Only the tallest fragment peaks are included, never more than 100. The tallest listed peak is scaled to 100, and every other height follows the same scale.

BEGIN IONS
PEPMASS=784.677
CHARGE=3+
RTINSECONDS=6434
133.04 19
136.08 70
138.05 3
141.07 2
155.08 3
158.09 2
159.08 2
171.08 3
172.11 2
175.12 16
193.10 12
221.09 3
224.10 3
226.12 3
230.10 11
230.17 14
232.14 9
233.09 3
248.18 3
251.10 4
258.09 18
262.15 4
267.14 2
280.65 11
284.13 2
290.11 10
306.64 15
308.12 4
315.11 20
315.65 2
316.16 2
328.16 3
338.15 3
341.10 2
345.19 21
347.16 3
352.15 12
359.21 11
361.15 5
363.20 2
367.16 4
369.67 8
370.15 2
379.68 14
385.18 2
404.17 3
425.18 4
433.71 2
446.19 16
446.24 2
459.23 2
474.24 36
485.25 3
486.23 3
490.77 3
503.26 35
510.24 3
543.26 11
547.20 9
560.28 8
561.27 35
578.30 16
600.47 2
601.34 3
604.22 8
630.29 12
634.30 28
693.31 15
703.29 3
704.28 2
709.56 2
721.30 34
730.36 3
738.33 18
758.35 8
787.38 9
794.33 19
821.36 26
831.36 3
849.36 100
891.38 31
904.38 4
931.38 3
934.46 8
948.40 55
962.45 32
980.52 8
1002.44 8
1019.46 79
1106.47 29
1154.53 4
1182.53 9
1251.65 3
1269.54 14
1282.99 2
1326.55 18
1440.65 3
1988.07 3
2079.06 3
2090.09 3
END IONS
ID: [TMT6plex]-EDSC[Carbamidomethyl]QLGYSAGPC[Carbamidomethyl]M[Oxidation]GMTSR
How sure: 55%
Lower-ranked matches: [TMT6plex]-EDSC[Carbamidomethyl]QLGYSAGPC[Carbamidomethyl]MGM[Oxidation]TSR - 35%
The doubt is over which residue is modified.
Protein match: Protein AMBP (AMBP, P02760)
Protein positions: 228-246
Matched peaks, taking the likeliest candidate:
849.36 → b5
1019.46 → b7
136.08 → imm. Y
948.40 → y9-CH4SO
474.24 → b2
561.27 → b3
721.30 → b4
962.45 → b6
891.38 → y8-CH4SO
1106.47 → y11-CH4SO
634.30 → y6-CH4SO
821.36 → a5
345.19 → y3-H2O
315.11 → internal-GPC[Carbamidomethyl]
794.33 → y7-CH4SO
133.04 → imm. C(cam)
1326.55 → y13-CH4SO
258.09 → internal-PC[Carbamidomethyl]
175.12 → y1
693.31 → a4
230.17 → intact tag
193.10 → internal-GY-CO
543.26 → b3-H2O
359.21 → b1
230.10 → internal-PC[Carbamidomethyl]-CO
290.11 → internal-GYS-H2O
1182.53 → b8
934.46 → a6
1002.44 → b7-NH3
1154.53 → a8
262.15 → y2
308.12 → internal-GYS
251.10 → internal-YS
233.09 → internal-YS-H2O
703.29 → b4-H2O
221.09 → internal-GY
155.08 → internal-GP
831.36 → b5-H2O
226.12 → internal-AGP
363.20 → y3
159.08 → internal-SA
158.09 → y1-NH3
141.07 → internal-SA-H2O

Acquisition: Origin (species): Homo sapiens. The digestion used trypsin. Spectra were acquired by HCD fragmentation; the instrument was Q Exactive.